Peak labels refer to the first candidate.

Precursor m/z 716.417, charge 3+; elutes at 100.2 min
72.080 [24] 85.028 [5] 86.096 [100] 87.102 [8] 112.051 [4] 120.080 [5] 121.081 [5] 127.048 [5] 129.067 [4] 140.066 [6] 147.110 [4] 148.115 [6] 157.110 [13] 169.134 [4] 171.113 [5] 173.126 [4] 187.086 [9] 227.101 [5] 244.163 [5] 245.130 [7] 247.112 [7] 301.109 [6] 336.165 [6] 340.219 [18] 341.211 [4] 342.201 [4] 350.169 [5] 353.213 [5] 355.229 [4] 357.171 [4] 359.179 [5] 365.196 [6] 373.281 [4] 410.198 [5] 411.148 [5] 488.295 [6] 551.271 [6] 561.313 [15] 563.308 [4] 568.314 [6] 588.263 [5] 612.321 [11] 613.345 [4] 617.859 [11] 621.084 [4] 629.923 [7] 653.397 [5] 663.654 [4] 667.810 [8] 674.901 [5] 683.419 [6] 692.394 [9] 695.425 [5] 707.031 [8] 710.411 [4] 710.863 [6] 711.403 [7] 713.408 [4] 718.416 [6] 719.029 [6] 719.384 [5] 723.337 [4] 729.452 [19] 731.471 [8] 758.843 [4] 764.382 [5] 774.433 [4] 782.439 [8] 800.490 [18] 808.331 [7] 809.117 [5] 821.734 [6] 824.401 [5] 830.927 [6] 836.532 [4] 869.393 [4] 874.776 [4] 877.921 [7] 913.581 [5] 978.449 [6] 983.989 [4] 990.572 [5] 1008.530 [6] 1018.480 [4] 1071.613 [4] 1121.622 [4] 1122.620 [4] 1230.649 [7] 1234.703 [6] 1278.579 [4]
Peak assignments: 373.281 y3 | 729.452 y7 | 800.490 y8 | 913.581 y9 | 683.419 y13^2 | 711.403 b8 | 782.439 b9 | 1008.530 b11 | 1121.622 b12 | 1234.703 b13 | 674.901 y13-NH3^2 | 342.201 internal LDL | 72.080 imm. V | 86.096 imm. L/I | 1122.620 b12 13C
Match: VGAVDAVVAPELLLAGALDLIK
Confidence in the match: probable
Next best: none close
Mods: none; Bond coverage: 8 of 21; Protein match: Fatty acid oxidation complex subunit alpha (fadB, Q88L02); Organism: Pseudomonas putida; Neutral mass: 2146.229 Da

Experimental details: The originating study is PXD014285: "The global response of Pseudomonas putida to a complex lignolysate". The biological source of the sample is Pseudomonas putida KT2440. Pseudomonas putida KT2440 was grown on a lignin-derived liquor from sorghum biomass (BCD liquor) and on a model aromatic compound to compare global protein responses. Proteomics of cell pellets was compared across culture conditions and growth times. The sample: strain: KT2440; material: cell pellet; time: 10 hours. Cleaved with trypsin. Instrument used: 6550 iFunnel Q-TOF LC/MS.